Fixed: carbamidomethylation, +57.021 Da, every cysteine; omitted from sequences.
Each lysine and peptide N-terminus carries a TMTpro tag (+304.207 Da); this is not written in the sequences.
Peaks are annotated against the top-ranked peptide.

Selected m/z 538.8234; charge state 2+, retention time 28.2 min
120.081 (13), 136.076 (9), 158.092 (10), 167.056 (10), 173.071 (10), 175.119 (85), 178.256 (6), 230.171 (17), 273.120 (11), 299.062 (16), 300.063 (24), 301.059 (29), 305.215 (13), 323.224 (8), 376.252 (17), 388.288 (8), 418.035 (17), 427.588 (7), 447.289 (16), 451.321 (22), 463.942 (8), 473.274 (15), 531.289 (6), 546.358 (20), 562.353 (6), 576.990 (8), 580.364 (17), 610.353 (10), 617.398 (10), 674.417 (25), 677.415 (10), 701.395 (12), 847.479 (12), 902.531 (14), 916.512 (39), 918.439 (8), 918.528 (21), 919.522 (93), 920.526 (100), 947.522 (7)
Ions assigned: 175.12 y1+ | 674.42 b5+ | 546.36 b3+ | 376.25 b1+ | 447.29 b2+ | 902.53 b7+ | 305.22 intact tag | 701.40 y7+ | 273.12 y2-NH3+ | 617.40 b4+ | 158.09 y1-NH3+ | 531.29 y5+
Best candidate: AAVAGLDR
Reliability: almost certain
Runners-up: nothing close
Formula: C40[13C]7H82N12[15N]2O14
Explained intensity: 30%
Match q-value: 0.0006
Source protein: Trifunctional purine biosynthetic protein adenosine-3 (Gart, Q64737)
Location: 845-852
Neutral mass: 1075.632 Da
Order not fixed by the main ion series: L6-D7

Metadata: The sample derives from Mus musculus. Recorded for this sample: material: heart. Digestion was done with trypsin. MS2 spectra: HCD, acquired on Orbitrap Fusion Lumos.